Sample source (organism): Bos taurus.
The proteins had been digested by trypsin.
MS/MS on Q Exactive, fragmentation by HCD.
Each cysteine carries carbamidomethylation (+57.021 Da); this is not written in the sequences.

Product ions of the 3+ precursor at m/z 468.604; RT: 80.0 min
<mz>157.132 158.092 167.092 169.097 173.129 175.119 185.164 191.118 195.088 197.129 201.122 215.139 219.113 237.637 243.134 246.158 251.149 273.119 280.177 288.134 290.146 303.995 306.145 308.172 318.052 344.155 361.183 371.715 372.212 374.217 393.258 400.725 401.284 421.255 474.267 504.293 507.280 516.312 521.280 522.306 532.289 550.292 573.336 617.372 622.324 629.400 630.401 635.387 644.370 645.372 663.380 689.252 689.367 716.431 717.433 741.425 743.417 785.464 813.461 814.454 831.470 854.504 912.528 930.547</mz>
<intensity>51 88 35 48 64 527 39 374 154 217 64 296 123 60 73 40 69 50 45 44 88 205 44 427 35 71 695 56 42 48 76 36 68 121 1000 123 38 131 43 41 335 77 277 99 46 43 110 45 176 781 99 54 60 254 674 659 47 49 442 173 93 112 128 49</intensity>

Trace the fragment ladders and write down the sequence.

The neutral mass of the precursor (m/z 468.604, 3+) is 1402.790 Da.

In the y series, reading runs from the C-terminus and begins at water plus a proton (19.018):
y1 175.119: +156.101 = R
y2 290.146: +115.027 = D
y3 361.183: +71.037 = A
y4 474.267: +113.084 = L/I
y5 573.336: +99.069 = V
y6 644.370: +71.034 = A
y7 741.425: +97.055 = P
y8 854.504: +113.079 = L/I
Gap between the last y ion and the whole peptide (MH+): 549.29 = an unread stretch

b series, reading in from the N-terminus, initial value a proton (1.007):
b2 243.134: +242.127 = possibly E + L/I, or K + N (order not shown)
b(n) 550.292: +307.158 = an unread stretch
b(n) 663.380: +113.088 = L/I
b(n) 831.470: +168.090 = possibly A + P (order not shown)
b(n) 930.547: +99.077 = V

What the steps support is {242.127}{307.158}LPAVLADR; they leave the rest open. L stands for leucine or isoleucine, which have the same mass.

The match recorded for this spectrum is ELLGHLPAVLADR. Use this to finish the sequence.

242.127 = EL (calculated 242.127)
307.158 = LGH (calculated 307.164)
Calculated mass 1402.793 Da; observed 1402.790 Da.

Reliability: 0.99
Annotated peaks:
  158.092 y1-NH3
  167.092 internal GH-CO
  169.097 internal PA
  175.119 y1
  195.088 internal GH
  215.139 a2
  237.637 y4^2
  243.134 b2
  251.149 internal HL
  273.119 y2-NH3
  290.146 y2
  308.172 internal LGH
  344.155 y3-NH3
  361.183 y3
  371.715 b7-H2O^2
  421.255 internal LLGH
  474.267 y4
  522.306 a5
  532.289 b5-H2O
  550.292 b5
  573.336 y5
  635.387 a6
  644.370 y6
  645.372 b6-H2O
  663.380 b6
  741.425 y7
  813.461 b8-H2O
  831.470 b8
  854.504 y8
  912.528 b9-H2O
  930.547 b9
Apparently also in the isolation window: AFSIDIIR (2+, m/z 467.77): b2 219.113, b3 306.145, y3 401.284, y4 516.312, y5 629.400, y6 716.431